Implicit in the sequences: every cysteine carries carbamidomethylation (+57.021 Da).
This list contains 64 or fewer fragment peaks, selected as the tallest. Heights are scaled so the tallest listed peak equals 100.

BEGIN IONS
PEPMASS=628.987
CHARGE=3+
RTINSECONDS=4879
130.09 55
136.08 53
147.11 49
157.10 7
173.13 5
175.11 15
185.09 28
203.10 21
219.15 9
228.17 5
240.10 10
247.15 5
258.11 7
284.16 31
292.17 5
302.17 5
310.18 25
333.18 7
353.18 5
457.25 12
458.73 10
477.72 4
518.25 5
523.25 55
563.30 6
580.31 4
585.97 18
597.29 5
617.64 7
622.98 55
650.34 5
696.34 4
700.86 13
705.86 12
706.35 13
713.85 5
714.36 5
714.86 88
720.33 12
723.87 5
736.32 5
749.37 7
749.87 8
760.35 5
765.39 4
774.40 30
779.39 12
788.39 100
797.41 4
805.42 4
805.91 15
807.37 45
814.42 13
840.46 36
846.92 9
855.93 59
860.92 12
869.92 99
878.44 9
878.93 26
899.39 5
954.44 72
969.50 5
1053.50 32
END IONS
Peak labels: y1-NH3 at 130.09, imm. Y at 136.08, y1 at 147.11, b2-H2O at 240.10, b2 at 258.11, y2-H2O at 292.17, y2 at 310.18, b3-H2O at 353.18, y3 at 457.25, y7^2 at 458.73, y8^2 at 523.25, b9^2 at 563.30, y14^3 at 585.97, p-H2O^3 at 622.98, b11^2 at 650.34, b12-H2O^2 at 705.86, b12-H2O^2 13C at 706.35, y11-NH3^2 at 713.85, y11-NH3^2 13C at 714.36, b12^2 at 714.86, y12-NH3^2 at 749.37, y12-NH3^2 13C at 749.87, y6 at 760.35, b13-H2O^2 at 779.39, b13^2 at 788.39, y13-H2O^2 at 805.42, y13-NH3^2 at 805.91, y13^2 at 814.42, b7 at 840.46, b14-H2O^2 at 860.92, b14^2 at 869.92, b8 at 969.50
Candidates:
#1 EQLARLEERSSEFYK (confident)
Mods: none
Molecular formula: C82H129N23O28
Backbone bonds with an ion: 9 of 14
Source protein: MICOS complex subunit Mic19 (Chchd3, Q9CRB9)
Protein positions: 143-157
Species: Mus musculus
Precursor neutral mass: 1883.939 Da
Likely interfering peptide: TTVFSCNLGEK [z=2] - b2 at 203.10, b3 at 302.17, y3 at 333.18, y6 at 720.33, y7 at 807.37, y8 at 954.44, y9 at 1053.50

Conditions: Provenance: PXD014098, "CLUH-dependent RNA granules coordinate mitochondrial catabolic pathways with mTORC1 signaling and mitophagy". The biological source of the sample is Mus musculus. Recorded for this sample: material: primary hepatocytes; genotype: liver-specific Cluh knockout. Cleavage enzyme: trypsin. Data were collected with HCD fragmentation on Q Exactive.